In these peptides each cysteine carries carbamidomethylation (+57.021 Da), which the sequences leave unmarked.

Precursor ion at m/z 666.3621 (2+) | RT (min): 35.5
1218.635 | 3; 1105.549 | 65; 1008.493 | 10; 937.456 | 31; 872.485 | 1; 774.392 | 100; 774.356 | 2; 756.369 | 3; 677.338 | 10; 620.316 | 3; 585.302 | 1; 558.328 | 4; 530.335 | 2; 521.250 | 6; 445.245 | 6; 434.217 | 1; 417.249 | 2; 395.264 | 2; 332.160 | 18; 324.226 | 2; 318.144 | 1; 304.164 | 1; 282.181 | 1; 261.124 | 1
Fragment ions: 261.124 [YP internal]; 282.181 [LPA internal]; 318.144 [YPG internal]; 324.226 [b3]; 332.160 [PAY internal]; 395.264 [b4]; 434.217 [y3]; 445.245 [LPAY internal]; 521.250 [y4]; 530.335 [a5]; 558.328 [b5]; 585.302 [PAYPGV internal]; 620.316 [y5]; 677.338 [y6]; 774.392 [y7]; 937.456 [y8]; 1008.493 [y9]; 1105.549 [y10]; 1218.635 [y11]
Top candidate: LLPAYPGVSMQR
Est. probability: 0.99
Other contenders: none
PTMs: none; Elemental formula: C60H98N16O16S; Monoisotopic mass: 1330.7067 Da; Mass error: +2.2 ppm; Matched intensity: 97%; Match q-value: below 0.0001; Protein: Phosphoglycerate kinase (pgk, B8H4J9); Location: 162-173; Order not fixed by the main ion series: M10-R12

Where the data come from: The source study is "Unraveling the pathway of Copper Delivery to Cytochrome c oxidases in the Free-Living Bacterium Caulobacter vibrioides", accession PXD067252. The material is from Caulobacter vibrioides NA1000. Experimental condition: strain: NA1000; material: whole cells. Protein digestion was performed with trypsin. The instrument in this experiment was timsTOF Pro.